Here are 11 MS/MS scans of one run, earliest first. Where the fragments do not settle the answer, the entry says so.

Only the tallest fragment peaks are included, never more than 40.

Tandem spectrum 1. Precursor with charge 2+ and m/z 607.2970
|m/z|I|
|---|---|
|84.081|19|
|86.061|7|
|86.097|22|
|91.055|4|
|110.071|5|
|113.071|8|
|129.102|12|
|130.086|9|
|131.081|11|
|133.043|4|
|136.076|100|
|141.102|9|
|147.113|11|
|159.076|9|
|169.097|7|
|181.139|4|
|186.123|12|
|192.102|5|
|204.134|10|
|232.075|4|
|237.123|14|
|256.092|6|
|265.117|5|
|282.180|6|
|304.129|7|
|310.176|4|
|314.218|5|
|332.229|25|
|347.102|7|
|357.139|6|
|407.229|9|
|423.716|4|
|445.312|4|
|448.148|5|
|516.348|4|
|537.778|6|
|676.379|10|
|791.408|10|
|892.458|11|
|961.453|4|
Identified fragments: 147.113 [y1], 332.229 [y2], 445.312 [y3], 516.348 [y4], 676.379 [y5], 791.408 [y6], 892.458 [y7], 159.076 [b2], 129.102 [y1-H2O], 130.086 [y1-NH3], 314.218 [y2-H2O], 304.129 [b3-H2O], 131.081 [a2], 232.075 [int(C[+57.0215]A)], 237.123 [int(TY-CO)], 265.117 [int(TY)], 347.102 [int(DC[+57.0215]A)], 448.148 [int(TDC[+57.0215]A)], 84.081 [imm(K-NH3)], 86.097 [imm(L/I)], 133.043 [imm(C(cam))], 136.076 [imm(Y)]
Sequence: GTYTDC[+57.0215]AIK[+57.0215]K, probability 75%

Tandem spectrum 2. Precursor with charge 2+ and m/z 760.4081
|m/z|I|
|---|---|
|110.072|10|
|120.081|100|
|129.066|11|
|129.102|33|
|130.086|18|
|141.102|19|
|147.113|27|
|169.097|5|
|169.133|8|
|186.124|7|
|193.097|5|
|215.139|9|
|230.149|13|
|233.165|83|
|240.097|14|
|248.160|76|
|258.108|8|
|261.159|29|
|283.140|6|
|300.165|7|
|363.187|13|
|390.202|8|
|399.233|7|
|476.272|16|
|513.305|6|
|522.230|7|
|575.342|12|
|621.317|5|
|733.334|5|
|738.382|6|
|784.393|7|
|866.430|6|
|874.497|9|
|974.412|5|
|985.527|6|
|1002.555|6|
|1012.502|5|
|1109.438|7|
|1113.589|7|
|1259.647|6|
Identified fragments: 147.113 [y1], 248.160 [y2], 363.187 [y3], 476.272 [y4], 575.342 [y5], 874.497 [y7], 1002.555 [y8], 1259.647 [y10], 261.159 [b2], 390.202 [b3], 129.102 [y1-H2O], 130.086 [y1-NH3], 230.149 [y2-H2O], 985.527 [y8-NH3], 1113.589 [y9-NH3], 233.165 [a2], 240.097 [int(EQ-H2O)], 258.108 [int(EQ)], 300.165 [int(NK[+57.0215])], 399.233 [int(NK[+57.0215]V)], 513.305 [int(K[+57.0215]VLD)], 120.081 [imm(F)]
Sequence: FLEQQNK[+57.0215]VLDTK, probability 75%

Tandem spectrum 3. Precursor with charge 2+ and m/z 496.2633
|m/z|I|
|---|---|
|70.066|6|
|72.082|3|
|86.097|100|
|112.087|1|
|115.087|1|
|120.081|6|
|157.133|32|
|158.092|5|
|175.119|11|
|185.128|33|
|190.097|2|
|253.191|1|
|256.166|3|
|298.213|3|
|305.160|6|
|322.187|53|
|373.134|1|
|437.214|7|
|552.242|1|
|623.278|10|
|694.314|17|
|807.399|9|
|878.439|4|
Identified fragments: 175.119 [y1], 322.187 [y2], 437.214 [y3], 694.314 [y5], 807.399 [y6], 185.128 [b2], 298.213 [b3], 158.092 [y1-NH3], 305.160 [y2-NH3], 157.133 [a2], 373.134 [int(EQN[+0.9840])], 86.097 [imm(L/I)], 112.087 [imm(R-NH3)], 120.081 [imm(F)]
Sequence: AILEQN[+0.9840]FR, probability 98%
Calculated monoisotopic mass: 990.5134 Da | Backbone bonds with an ion: 5 of 7

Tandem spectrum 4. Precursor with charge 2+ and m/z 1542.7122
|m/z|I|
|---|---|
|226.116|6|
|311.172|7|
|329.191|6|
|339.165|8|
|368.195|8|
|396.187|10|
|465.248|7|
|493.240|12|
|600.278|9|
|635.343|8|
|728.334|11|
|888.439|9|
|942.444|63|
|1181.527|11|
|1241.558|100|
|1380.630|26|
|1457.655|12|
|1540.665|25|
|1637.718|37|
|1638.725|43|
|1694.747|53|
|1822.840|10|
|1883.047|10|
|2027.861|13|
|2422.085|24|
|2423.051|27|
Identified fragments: 329.191 [y3], 942.444 [y10], 1241.558 [y13], 1540.665 [y16], 1637.718 [y17], 1694.747 [y18], 2422.085 [y25], 1457.655 [y31(2+)], 226.116 [int(PQ)], 339.165 [int(PGAP[+15.9949])], 396.187 [int(P[+15.9949]GPQ)], 493.240 [int(P[+15.9949]GPPGA)], 600.278 [int(P[+15.9949]GPQGF)], 1638.725 [y17 isotope]
Sequence: GLP[+15.9949]GPPGAP[+15.9949]GPQGFQGPP[+15.9949]GEP[+15.9949]GEP[+15.9949]GASGPMGPR, probability 25%; or GLPGPP[+15.9949]GAP[+15.9949]GPQGFQGPP[+15.9949]GEP[+15.9949]GEPGASGPM[+15.9949]GPR, probability 10%
The peaks do not settle the modification site.

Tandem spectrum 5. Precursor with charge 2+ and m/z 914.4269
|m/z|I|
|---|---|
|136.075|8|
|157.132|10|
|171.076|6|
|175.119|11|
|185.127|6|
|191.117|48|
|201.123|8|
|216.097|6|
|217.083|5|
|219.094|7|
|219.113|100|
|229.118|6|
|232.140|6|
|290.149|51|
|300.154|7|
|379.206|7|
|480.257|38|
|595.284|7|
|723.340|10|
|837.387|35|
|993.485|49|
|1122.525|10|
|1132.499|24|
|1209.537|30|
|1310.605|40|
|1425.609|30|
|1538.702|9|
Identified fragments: 175.119 [y1], 232.140 [y2], 379.206 [y3], 480.257 [y4], 595.284 [y5], 723.340 [y6], 837.387 [y7], 993.485 [y9], 1122.525 [y10], 1209.537 [y11], 1310.605 [y12], 1425.609 [y13], 1538.702 [y14], 219.113 [b2], 290.149 [b3], 191.117 [a2], 157.132 [int(AL-CO)], 185.127 [int(AL)], 201.123 [int(LD-CO)], 217.083 [int(DT)], 229.118 [int(LD)], 300.154 [int(ALD)]
Sequence: AFALDTSEGVNQDTFGR, probability 99%
Calculated monoisotopic mass: 1826.8435 Da | Backbone bonds with an ion: 14 of 16 | Specificity: one end was not made by the enzyme

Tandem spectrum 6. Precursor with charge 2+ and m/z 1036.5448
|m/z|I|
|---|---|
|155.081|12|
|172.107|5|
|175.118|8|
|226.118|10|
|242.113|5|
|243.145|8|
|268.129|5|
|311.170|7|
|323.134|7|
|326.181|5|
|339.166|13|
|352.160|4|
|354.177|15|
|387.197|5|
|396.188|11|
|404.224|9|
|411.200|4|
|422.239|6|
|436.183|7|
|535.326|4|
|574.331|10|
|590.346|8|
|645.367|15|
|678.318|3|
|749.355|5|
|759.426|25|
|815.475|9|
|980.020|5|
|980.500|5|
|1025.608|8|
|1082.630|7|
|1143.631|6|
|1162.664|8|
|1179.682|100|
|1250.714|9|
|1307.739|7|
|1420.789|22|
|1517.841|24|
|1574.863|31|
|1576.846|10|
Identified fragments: 175.118 [y1], 404.224 [y4], 574.331 [y6], 645.367 [y7], 815.475 [y9], 1025.608 [y11], 1082.630 [y12], 1179.682 [y13], 590.346 [y13(2+)], 1250.714 [y14], 1307.739 [y15], 1420.789 [y16], 1517.841 [y17], 759.426 [y17(2+)], 1574.863 [y18], 242.113 [b3], 387.197 [y4-NH3], 1162.664 [y13-NH3], 352.160 [b5-H2O], 155.081 [int(PG)], 226.118 [int(PGA)], 268.129 [int(GPP[+15.9949])], 339.166 [int(PP[+15.9949]GA)], 354.177 [int(PGAQ)], 396.188 [int(QGPP[+15.9949])], 411.200 [int(PGAQG)], 422.239 [int(PGPLG)], 535.326 [int(PGPLGI)]
Sequence: GSPGAQGPP[+15.9949]GAPGPLGIAGITGAR, probability 75%

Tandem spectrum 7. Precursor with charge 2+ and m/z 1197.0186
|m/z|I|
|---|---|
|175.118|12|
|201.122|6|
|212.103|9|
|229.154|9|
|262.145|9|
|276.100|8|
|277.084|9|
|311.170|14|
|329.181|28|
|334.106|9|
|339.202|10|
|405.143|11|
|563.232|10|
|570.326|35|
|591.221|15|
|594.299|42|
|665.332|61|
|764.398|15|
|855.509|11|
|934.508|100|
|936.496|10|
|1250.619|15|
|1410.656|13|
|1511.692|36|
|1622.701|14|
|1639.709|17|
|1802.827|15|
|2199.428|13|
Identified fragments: 175.118 [y1], 594.299 [y5], 665.332 [y6], 764.398 [y7], 934.508 [y9], 1250.619 [y12], 1410.656 [y13], 1511.692 [y14], 1802.827 [y16], 276.100 [b3], 405.143 [b4], 591.221 [b5], 1622.701 [y15-NH3], 212.103 [b3-CH4SO], 277.084 [int(M[+15.9949]E)], 334.106 [int(GM[+15.9949]E)]
Sequence: AGM[+15.9949]EWYQTC[+57.0215]SNN[+0.9840]GLVAGFQSR, probability 95%
Calculated monoisotopic mass: 2392.0212 Da | Backbone bonds with an ion: 11 of 20

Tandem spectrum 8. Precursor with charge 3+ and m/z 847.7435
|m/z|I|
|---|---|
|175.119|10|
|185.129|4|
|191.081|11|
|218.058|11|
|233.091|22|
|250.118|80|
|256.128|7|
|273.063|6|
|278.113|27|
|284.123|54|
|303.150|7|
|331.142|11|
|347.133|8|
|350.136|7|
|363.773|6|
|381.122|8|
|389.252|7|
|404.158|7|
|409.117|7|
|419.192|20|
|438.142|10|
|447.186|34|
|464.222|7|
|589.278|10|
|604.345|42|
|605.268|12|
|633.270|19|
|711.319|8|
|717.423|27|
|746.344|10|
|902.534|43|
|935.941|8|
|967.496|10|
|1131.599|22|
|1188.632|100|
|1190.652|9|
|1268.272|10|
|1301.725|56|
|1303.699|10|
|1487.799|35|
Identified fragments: 175.119 [y1], 389.252 [y3], 604.345 [y5], 717.423 [y6], 902.534 [y7], 1131.599 [y9], 1188.632 [y10], 1301.725 [y11], 1487.799 [y12], 967.496 [y16(2+)], 278.113 [b2], 438.142 [b3], 250.118 [a2], 218.058 [int(C[+57.0215]G)], 284.123 [int(PGE)], 331.142 [int(C[+57.0215]GL)], 350.136 [int(GEY)], 381.122 [int(YC[+57.0215]G)], 447.186 [int(PGEY)], 633.270 [int(PGEYW)]
Sequence: NYC[+57.0215]GLPGEYWLGNDK[+57.0215]ISQLTR, probability 75%

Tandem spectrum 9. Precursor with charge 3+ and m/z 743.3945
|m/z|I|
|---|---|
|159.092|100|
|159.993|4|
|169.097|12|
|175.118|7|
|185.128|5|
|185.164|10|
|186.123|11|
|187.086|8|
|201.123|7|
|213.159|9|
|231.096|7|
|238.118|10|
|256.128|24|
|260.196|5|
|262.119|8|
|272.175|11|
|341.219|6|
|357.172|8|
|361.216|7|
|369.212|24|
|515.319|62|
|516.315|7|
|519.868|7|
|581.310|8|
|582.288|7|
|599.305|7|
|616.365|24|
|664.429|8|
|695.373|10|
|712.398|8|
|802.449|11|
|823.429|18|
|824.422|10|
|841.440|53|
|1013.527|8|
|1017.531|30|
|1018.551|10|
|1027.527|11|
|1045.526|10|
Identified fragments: 260.196 [y2], 515.319 [y5], 616.365 [y6], 802.449 [y7], 1017.531 [y10], 357.172 [b3], 599.305 [b5], 712.398 [b6], 841.440 [b7], 1027.527 [b8], 201.123 [y4-NH3(2+)], 581.310 [b5-H2O], 582.288 [b5-NH3], 695.373 [b6-NH3], 823.429 [b7-H2O], 824.422 [b7-NH3], 185.128 [int(IA)], 238.118 [int(PSA-H2O)], 256.128 [int(PSA)], 369.212 [int(PSAL)], 159.092 [imm(W)]
Sequence: [+57.0215]-EAVKNLEWIAGGTWTPSALK, probability 50%; or EAVK[+57.0215]NLEWIAGGTWTPSALK, probability 25%
The peaks do not settle the modification site.

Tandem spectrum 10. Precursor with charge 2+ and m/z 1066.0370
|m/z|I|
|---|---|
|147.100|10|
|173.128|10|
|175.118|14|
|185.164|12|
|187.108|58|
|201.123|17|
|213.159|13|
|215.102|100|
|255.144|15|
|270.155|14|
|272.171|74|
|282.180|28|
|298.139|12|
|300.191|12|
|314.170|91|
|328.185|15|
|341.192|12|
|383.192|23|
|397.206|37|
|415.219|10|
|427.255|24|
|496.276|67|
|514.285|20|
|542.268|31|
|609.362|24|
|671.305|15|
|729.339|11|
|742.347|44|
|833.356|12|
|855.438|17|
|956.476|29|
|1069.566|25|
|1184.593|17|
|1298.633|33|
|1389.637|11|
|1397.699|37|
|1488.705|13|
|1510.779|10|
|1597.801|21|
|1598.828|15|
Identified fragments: none
Sequence: unknown

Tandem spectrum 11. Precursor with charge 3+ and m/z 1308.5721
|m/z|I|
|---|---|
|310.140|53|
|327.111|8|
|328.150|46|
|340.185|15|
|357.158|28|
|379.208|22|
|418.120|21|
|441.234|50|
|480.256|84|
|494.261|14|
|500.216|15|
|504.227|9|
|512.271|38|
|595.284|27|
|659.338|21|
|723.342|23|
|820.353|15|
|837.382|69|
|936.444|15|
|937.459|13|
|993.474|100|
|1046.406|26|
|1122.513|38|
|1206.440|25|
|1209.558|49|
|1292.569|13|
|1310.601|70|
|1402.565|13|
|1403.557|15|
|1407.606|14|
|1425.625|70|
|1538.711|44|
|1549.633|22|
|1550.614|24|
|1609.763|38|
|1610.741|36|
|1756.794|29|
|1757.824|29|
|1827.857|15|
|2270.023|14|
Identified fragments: 379.208 [y3], 480.256 [y4], 595.284 [y5], 723.342 [y6], 837.382 [y7], 936.444 [y8], 993.474 [y9], 1122.513 [y10], 1209.558 [y11], 1310.601 [y12], 1425.625 [y13], 1538.711 [y14], 1609.763 [y15], 1756.794 [y16], 1827.857 [y17], 418.120 [b3], 820.353 [y7-NH3], 1292.569 [y12-H2O], 1407.606 [y13-H2O], 340.185 [int(PLE)], 357.158 [int(C[+57.0215]PV)], 500.216 [int(PLEC[+57.0215])], 504.227 [int(C[+57.0215]PVF)]
Sequence: C[+57.0215]PC[+57.0215]C[+57.0215]YGPLEC[+57.0215]PVFP[+15.9949]TELAFALDTSEGVNQDTFGR, probability 10%; or C[+57.0215]PC[+57.0215]C[+57.0215]YGPLEC[+57.0215]P[+15.9949]VFPTELAFALDTSEGVNQDTFGR, probability 10%; or C[+57.0215]PC[+57.0215]C[+57.0215]YGP[+15.9949]LEC[+57.0215]PVFPTELAFALDTSEGVNQDTFGR, probability 10%
The peaks do not settle the modification site.

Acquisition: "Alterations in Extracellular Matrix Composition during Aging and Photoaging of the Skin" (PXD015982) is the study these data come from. Sample: Homo sapiens. Recorded for this sample: material: skin, inner arm (sun-protected). Proteolysis: trypsin. Instrument of acquisition: LTQ Orbitrap Velos.